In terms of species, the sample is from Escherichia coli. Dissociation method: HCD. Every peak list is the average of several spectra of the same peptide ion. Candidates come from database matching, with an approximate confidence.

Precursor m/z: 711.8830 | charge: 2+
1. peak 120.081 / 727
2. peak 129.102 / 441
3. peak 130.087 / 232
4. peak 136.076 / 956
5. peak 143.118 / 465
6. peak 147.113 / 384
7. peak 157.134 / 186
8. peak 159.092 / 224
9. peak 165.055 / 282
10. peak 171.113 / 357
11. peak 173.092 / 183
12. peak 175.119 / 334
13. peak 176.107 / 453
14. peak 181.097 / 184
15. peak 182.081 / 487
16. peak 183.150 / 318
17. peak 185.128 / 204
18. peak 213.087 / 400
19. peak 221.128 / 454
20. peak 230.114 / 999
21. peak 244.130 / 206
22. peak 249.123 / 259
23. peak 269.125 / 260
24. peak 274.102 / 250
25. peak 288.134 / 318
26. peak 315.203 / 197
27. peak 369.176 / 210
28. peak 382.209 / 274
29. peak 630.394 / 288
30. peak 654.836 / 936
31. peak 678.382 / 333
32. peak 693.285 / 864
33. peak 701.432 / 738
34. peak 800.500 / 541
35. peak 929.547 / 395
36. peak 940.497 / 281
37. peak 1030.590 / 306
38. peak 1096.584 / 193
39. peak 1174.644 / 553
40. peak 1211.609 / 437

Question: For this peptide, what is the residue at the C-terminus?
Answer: Arginine (R).

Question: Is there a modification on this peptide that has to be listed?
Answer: No modification to report.

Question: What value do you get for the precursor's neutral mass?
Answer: The neutral mass is 1421.751 Da, from (m/z − 1.00728) × 2.

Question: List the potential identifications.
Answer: FTGSTEVATLLQR 99%

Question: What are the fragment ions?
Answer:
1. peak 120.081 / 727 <Imm-F>
2. peak 129.102 / 441 <n/a>
3. peak 130.087 / 232 <n/a>
4. peak 136.076 / 956 <n/a>
5. peak 143.118 / 465 <n/a>
6. peak 147.113 / 384 <n/a>
7. peak 157.134 / 186 <n/a>
8. peak 159.092 / 224 <n/a>
9. peak 165.055 / 282 <n/a>
10. peak 171.113 / 357 <n/a>
11. peak 173.092 / 183 <n/a>
12. peak 175.119 / 334 <y1>
13. peak 176.107 / 453 <n/a>
14. peak 181.097 / 184 <n/a>
15. peak 182.081 / 487 <n/a>
16. peak 183.150 / 318 <n/a>
17. peak 185.128 / 204 <n/a>
18. peak 213.087 / 400 <n/a>
19. peak 221.128 / 454 <a2>
20. peak 230.114 / 999 <n/a>
21. peak 244.130 / 206 <n/a>
22. peak 249.123 / 259 <b2>
23. peak 269.125 / 260 <n/a>
24. peak 274.102 / 250 <n/a>
25. peak 288.134 / 318 <b3-H2O>
26. peak 315.203 / 197 <n/a>
27. peak 369.176 / 210 <n/a>
28. peak 382.209 / 274 <n/a>
29. peak 630.394 / 288 <y5>
30. peak 654.836 / 936 <n/a>
31. peak 678.382 / 333 <n/a>
32. peak 693.285 / 864 <n/a>
33. peak 701.432 / 738 <y6>
34. peak 800.500 / 541 <y7>
35. peak 929.547 / 395 <y8>
36. peak 940.497 / 281 <n/a>
37. peak 1030.590 / 306 <y9>
38. peak 1096.584 / 193 <n/a>
39. peak 1174.644 / 553 <y11>
40. peak 1211.609 / 437 <n/a>

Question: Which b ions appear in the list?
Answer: b2.